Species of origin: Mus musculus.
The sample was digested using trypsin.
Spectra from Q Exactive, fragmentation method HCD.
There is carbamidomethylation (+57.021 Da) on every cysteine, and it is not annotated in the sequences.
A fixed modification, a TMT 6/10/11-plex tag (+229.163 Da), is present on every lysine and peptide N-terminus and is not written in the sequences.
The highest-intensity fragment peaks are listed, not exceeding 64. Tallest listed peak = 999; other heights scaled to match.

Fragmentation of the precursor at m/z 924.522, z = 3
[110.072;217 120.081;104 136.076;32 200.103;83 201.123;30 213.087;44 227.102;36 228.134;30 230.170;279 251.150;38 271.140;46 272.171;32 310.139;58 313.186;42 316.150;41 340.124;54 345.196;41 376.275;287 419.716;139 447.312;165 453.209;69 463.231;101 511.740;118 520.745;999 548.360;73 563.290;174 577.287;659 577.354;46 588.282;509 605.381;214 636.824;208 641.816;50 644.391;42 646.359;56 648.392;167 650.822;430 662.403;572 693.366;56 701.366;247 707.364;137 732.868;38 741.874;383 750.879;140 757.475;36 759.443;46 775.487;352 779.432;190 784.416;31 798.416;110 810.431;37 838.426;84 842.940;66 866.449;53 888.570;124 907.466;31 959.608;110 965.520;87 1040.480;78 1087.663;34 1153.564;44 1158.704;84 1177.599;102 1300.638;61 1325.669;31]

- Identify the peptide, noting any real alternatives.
  DGADIHSDLFISIAQAILGGTAK
Estimated confidence: firm, 99%

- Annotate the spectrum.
  y1 376.275
y2 447.312
y3 548.360
y4 605.381
y5 662.403
y6 775.487
y7 888.570
y8 959.608
y9 1087.663
y10 1158.704
b1 345.196
b4 588.282
b5 701.366
b6 838.426
b6++ 419.716
b7++ 463.231
b8 1040.480
b8++ 520.745
b9 1153.564
b9++ 577.287
b10 1300.638
b10++ 650.822
b11++ 707.364
b12++ 750.879
b14++ 842.940
y5-H2O 644.391
y6-H2O 757.475
b8-H2O++ 511.740
b10-H2O++ 641.816
b12-H2O++ 741.874
b13-H2O++ 798.416
a6 810.431
internal AQ 200.103
internal IS 201.123
internal LGG 228.134
internal IH 251.150
internal AQA 271.140
internal IAQ 313.186
internal SDL 316.150
internal HSD 340.124
internal DIHS 453.209
imm(H) 110.072
imm(F) 120.081
cleaved tag 230.170

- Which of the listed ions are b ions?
  b1, b4, b5, b6, b7, b8, b9, b10, b11, b12 and b14.

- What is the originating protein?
  DnaJ homolog subfamily A member 3, mitochondrial (Dnaja3, Q99M87), residues 342 to 364.

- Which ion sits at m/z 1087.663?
  What appears at m/z 1087.663 is y9, namely the last 9 residues (QAILGGTAK), charge 1+.

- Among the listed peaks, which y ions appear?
  y1, y2, y3, y4, y5, y6, y7, y8, y9 and y10.